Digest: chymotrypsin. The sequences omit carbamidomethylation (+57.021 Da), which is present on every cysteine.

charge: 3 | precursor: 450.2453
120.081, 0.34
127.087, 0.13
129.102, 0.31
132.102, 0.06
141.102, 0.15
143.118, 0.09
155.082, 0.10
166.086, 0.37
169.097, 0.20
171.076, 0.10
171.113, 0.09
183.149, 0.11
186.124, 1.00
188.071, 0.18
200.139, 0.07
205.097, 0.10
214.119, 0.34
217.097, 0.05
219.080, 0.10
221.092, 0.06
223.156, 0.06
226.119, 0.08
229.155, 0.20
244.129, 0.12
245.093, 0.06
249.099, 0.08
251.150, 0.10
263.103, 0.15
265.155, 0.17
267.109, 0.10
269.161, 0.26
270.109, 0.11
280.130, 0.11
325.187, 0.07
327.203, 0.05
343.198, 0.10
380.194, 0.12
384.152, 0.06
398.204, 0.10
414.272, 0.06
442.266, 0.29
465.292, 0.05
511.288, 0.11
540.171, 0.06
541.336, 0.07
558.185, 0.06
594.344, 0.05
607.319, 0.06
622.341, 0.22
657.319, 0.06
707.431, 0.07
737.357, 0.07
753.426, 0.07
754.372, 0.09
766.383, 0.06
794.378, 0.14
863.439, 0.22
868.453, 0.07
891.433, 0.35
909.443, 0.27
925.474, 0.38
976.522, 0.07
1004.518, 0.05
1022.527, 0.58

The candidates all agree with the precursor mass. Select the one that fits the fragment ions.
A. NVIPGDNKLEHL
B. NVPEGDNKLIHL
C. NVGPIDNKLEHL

Final answer: A, NVIPGDNKLEHL. Ion matches (b and y): 10 for A, 3 for B and 7 for C.

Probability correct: 0.99
Peaks accounted for: {"y1": 132.102, "a2": 186.124, "b2": 214.119, "y2-H2O": 251.150, "y2": 269.161, "internal PGD": 270.109, "b3": 327.203, "y3-H2O": 380.194, "internal PGDN": 384.152, "y3": 398.204, "y4": 511.288, "y6": 753.426, "y7": 868.453, "y8": 925.474, "y9-H2O": 1004.518, "y9": 1022.527}